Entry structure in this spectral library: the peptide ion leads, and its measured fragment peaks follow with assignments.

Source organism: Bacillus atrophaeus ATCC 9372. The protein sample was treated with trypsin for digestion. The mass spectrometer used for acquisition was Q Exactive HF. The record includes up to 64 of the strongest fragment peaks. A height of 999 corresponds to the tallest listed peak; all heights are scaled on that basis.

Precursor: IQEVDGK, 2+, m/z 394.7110
71.706	57	?
72.081	65	immonium V
79.803	48	?
83.540	49	?
84.081	202	immonium K-NH3
86.097	999	immonium L/I
88.040	77	immonium D
97.900	55	?
102.055	63	immonium E
110.071	92	?
115.087	302	?
119.087	56	?
128.525	50	?
129.053	93	?
129.102	273	y1-H2O
130.086	63	y1-NH3
131.118	127	?
136.075	65	?
143.081	226	?
147.113	156	y1
157.133	188	?
175.119	68	?
186.122	78	y2-H2O
204.134	215	y2
221.075	58	?
281.891	74	?
284.293	63	?
288.202	109	?
299.903	221	?
319.160	107	y3
375.882	85	?
376.668	63	?
529.257	63	y5-H2O
530.260	70	?
541.312	61	?
547.269	114	y5
647.323	75	?
Probability correct: 0.95

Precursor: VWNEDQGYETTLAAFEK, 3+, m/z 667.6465
147.112	218	y1
159.092	273	immonium W
175.120	90	?
183.148	106	?
185.092	78	internal TT-H2O
187.086	197	?
187.107	148	?
187.144	126	internal TL-CO
191.118	77	internal AF-CO
193.097	200	internal GY-CO
199.180	118	?
203.103	85	internal TT
213.087	86	?
215.139	97	internal TL
219.113	95	internal AF
221.092	77	internal GY
223.155	183	?
226.082	88	internal NE-H2O
240.133	105	?
244.093	218	internal NE
251.150	152	?
258.165	289	a2
276.156	230	y2
277.117	85	internal FE
286.154	374	b2
293.112	97	internal YE
341.017	87	?
355.069	126	?
359.028	567	?
359.118	123	internal NED
400.197	113	b3
419.193	77	internal AAFE
423.224	500	y3
429.088	145	?
430.169	118	internal WNE
494.260	512	y4
524.246	126	?
529.242	121	b4
545.204	88	?
553.275	647	?
555.286	86	?
565.298	999	y5
571.287	193	?
580.355	153	?
624.347	94	?
644.269	158	b5
661.300	82	?
678.382	675	y6
693.354	94	?
757.399	85	?
772.322	95	b6
779.431	605	y7
780.445	193	?
812.322	161	b7-NH3
829.345	331	b7
880.478	756	y8
889.464	83	?
975.393	110	b8-NH3
991.502	245	y9-H2O
992.422	92	b8
1009.515	407	y9
1154.575	94	y10-H2O
1211.591	138	y11-H2O
1229.616	95	y11
Probability correct: 0.99

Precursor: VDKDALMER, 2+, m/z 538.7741
81.754	66	?
84.081	304	immonium K-NH3
86.097	235	immonium L/I
91.058	85	?
129.102	734	?
143.118	109	?
147.112	114	?
149.044	126	?
151.041	69	?
167.055	175	?
171.112	135	?
175.118	173	y1
217.081	75	?
221.081	63	?
226.117	97	?
232.141	91	?
244.129	118	?
281.052	72	?
282.050	94	?
283.048	131	?
299.061	700	?
300.060	404	?
301.058	999	?
346.974	139	?
360.028	71	?
361.026	140	?
417.035	390	?
431.726	248	y7(2+)
435.202	122	y3
489.238	207	y8(2+)
497.768	103	?
505.105	110	?
505.762	134	?
506.268	158	?
518.768	133	?
522.247	90	?
548.274	99	?
619.323	366	y5
734.349	477	y6
862.441	99	y7
906.406	88	?
Probability correct: 0.99